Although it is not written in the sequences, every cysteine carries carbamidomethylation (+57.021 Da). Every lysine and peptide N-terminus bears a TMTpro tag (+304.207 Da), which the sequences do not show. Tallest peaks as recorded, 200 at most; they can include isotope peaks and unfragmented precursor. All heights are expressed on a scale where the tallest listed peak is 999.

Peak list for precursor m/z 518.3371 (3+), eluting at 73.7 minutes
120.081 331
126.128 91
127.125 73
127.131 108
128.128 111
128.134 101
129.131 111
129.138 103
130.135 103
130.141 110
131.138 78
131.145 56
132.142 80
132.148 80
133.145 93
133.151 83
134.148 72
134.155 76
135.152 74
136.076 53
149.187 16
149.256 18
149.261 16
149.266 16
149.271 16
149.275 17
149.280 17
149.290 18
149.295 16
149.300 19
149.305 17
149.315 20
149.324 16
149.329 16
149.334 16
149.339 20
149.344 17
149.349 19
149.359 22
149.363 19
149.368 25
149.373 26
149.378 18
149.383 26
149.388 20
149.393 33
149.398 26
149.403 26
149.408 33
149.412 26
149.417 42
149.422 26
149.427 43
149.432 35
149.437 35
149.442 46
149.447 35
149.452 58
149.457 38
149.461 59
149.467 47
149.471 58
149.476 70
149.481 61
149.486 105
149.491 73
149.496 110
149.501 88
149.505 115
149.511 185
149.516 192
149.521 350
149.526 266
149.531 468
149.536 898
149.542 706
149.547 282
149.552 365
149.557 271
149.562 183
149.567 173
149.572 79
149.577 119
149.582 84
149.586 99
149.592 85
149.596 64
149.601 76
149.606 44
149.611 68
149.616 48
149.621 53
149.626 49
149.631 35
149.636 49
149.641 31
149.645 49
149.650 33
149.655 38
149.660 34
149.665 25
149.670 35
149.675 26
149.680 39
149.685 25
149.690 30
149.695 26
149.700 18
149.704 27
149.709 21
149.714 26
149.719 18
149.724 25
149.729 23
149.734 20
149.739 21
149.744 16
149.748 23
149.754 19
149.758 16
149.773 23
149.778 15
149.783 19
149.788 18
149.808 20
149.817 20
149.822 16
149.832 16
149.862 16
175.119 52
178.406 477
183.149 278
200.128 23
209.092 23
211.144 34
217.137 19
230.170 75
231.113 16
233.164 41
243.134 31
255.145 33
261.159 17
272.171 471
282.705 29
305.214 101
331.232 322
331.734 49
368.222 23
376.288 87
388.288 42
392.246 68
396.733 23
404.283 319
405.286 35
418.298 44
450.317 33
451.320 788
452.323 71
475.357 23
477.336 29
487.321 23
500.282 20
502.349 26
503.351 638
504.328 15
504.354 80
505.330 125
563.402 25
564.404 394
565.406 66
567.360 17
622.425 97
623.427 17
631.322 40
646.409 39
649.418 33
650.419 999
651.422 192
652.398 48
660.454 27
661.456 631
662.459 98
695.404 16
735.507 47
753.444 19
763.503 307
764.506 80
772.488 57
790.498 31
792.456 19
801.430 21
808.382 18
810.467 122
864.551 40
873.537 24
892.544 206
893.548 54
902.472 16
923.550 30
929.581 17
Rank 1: VVFLEPLK
Reliability: 99%
PTMs: only the fixed ones
Formula: C63[13C]14H127N11[15N]4O17
Precursor mass error: +0.6 ppm
Share of listed intensity explained: 43%
Cleavages seen: 7 of 7
Taxon: Homo sapiens
Order not fixed by the main ion series: none
Peaks accounted for:
imm(F): 120.081
tag reporter: 126.128
tag reporter: 127.125
tag reporter: 127.131
tag reporter: 128.128
tag reporter: 128.134
tag reporter: 129.131
tag reporter: 129.138
tag reporter: 130.135
tag reporter: 130.141
tag reporter: 131.138
tag reporter: 131.145
tag reporter: 132.142
tag reporter: 132.148
tag reporter: 133.145
tag reporter: 133.151
tag reporter: 134.148
tag reporter: 134.155
tag reporter: 135.152
y2++: 282.705
whole tag: 305.214
y3++: 331.232
y3++ iso1: 331.734
a1: 376.288
b1: 404.283
b1 iso1: 405.286
y1: 451.320
y1 iso1: 452.323
a2: 475.357
b2: 503.351
b2 iso1: 504.354
y2: 564.404
y2 iso1: 565.406
a3: 622.425
a3 iso1: 623.427
b3: 650.419
b3 iso1: 651.422
y3: 661.456
y3 iso1: 662.459
a4: 735.507
b4: 763.503
b4 iso1: 764.506
y4-H2O: 772.488
y4: 790.498
a5: 864.551
b5: 892.544
b5 iso1: 893.548

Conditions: Source organism: Homo sapiens. Cleavage enzyme: trypsin. Acquired on Orbitrap Fusion Lumos with HCD.